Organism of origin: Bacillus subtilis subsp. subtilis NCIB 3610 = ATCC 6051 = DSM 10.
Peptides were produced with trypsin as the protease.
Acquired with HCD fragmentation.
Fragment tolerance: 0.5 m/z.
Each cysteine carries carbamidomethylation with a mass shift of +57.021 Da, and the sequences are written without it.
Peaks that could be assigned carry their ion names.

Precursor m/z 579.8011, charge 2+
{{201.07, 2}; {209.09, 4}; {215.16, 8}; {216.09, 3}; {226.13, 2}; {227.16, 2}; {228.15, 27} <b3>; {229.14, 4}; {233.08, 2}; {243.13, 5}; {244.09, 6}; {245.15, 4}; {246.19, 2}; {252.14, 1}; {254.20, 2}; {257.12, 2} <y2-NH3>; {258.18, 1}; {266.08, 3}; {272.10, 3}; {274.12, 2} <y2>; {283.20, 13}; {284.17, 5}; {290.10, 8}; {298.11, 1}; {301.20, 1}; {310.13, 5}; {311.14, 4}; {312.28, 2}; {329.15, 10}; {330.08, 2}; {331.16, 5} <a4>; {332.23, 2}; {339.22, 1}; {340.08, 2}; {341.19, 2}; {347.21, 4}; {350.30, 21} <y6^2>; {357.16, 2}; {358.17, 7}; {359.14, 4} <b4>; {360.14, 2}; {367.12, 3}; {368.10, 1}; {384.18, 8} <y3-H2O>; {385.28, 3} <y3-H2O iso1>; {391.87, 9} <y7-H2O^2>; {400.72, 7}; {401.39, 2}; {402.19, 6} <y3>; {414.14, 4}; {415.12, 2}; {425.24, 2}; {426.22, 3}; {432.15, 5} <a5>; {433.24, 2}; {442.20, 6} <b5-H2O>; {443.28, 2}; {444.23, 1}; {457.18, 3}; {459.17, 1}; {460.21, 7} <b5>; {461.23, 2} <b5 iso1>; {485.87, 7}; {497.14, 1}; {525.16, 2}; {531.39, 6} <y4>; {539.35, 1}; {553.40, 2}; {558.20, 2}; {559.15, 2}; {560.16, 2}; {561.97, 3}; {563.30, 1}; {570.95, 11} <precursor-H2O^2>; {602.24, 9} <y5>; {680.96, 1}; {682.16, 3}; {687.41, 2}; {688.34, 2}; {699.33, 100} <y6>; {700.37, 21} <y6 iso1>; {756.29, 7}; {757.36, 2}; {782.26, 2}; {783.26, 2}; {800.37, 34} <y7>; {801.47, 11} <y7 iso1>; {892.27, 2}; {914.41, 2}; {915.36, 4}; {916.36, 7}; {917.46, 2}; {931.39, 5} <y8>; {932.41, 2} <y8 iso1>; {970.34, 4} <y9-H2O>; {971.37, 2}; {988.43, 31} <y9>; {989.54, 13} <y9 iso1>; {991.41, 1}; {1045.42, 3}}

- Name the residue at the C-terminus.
  Arginine, symbol R.

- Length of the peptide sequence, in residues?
  A total of 11 residues.

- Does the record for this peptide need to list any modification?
  None to report.

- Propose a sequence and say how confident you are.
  {"GIGMTPAEQVR": "99%"}